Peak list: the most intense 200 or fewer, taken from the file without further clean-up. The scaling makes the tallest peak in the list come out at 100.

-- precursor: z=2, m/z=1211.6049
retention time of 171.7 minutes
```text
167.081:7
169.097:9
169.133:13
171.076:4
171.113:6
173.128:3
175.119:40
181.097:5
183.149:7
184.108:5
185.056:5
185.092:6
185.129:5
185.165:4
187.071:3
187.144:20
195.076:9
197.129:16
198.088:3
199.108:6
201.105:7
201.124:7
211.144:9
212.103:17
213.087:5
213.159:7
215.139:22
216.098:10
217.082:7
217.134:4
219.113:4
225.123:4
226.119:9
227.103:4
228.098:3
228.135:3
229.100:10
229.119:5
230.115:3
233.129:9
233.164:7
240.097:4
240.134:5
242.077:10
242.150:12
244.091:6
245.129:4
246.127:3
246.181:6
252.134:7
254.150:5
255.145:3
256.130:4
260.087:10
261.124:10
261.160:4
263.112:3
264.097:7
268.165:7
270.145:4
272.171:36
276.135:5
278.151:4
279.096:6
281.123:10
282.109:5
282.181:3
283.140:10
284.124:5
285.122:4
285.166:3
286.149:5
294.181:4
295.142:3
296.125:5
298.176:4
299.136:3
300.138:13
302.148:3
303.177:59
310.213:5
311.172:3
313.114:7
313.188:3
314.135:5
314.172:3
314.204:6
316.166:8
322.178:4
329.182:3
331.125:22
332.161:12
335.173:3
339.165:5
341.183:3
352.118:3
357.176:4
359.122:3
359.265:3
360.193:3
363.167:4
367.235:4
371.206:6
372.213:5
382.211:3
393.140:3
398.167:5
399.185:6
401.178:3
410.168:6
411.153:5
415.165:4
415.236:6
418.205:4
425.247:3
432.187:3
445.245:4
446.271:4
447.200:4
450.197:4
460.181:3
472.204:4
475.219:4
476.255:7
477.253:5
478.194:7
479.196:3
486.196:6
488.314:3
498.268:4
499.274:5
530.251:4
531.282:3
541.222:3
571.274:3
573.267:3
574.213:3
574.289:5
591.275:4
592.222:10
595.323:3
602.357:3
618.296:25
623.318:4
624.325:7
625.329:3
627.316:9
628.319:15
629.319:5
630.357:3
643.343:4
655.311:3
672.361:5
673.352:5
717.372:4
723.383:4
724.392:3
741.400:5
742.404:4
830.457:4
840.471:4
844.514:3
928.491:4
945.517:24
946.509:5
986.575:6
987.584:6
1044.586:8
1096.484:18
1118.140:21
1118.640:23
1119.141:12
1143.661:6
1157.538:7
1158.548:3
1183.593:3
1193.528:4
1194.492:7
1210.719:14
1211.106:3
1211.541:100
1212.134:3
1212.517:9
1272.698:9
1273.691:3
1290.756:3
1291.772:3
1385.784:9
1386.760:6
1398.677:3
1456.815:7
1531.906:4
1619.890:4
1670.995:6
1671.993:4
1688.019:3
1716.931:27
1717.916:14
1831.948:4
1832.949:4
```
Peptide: NPSEYDPYALEVVPFAVIDQR
Chance of being right: 99%
PTMs: none; Precursor mass error: +4.1 ppm; From protein: AAA+ ATPase domain-containing protein (CHLRE_14g627576v5, A0A2K3CYE9); Residues: 178-198; Organism: Chlamydomonas reinhardtii; Measured neutral mass: 2421.195 Da; Order not shown by the fragments: N1-P2, E4-Y5, P14-A16, V17-I18
Ion assignments:
175.119 y(1)
184.108 a(2)
195.076 b(2)-NH3
212.103 b(2)
281.123 b(3)-H2O
282.109 b(3)-NH3
285.166 y(2)-H2O
286.149 y(2)-NH3
296.125 int(PSE-H2O)
299.136 b(3)
303.177 y(2)
314.135 int(PSE)
314.172 int(ALE)
316.166 int(PFA)
332.161 int(PYA)
357.176 int(IDQ)
401.178 y(3)-NH3
410.168 b(4)-H2O
411.153 b(4)-NH3
415.236 int(VPFA)
418.205 y(3)
445.245 int(PYAL)
574.213 b(5)-NH3
574.289 int(PYALE)
592.222 int(PSEYD)
630.357 y(5)
643.343 int(PFAVID)
673.352 int(PYALEV)
830.457 y(7)-H2O
928.491 y(8)-NH3
945.517 y(8)
1044.586 y(9)
1143.661 y(10)
1272.698 y(11)
1273.691 y(11) isotope
1385.784 y(12)
1456.815 y(13)
1619.890 y(14)
1716.931 y(15)
1831.948 y(16)
1832.949 y(16) isotope

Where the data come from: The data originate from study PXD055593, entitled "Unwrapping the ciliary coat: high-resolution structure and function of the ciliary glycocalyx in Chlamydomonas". Derived from Chlamydomonas reinhardtii. Isolated cilia lysed in Tris/SDS buffer with sonication, 60 µg protein digested with trypsin and desalted; nano-LC on a 50 cm C18 column, Q Exactive HF, in-source collision-induced dissociation MS/MS for N-glycopeptide identification. The digest was prepared with trypsin. Acquisition: HCD on Q Exactive HF.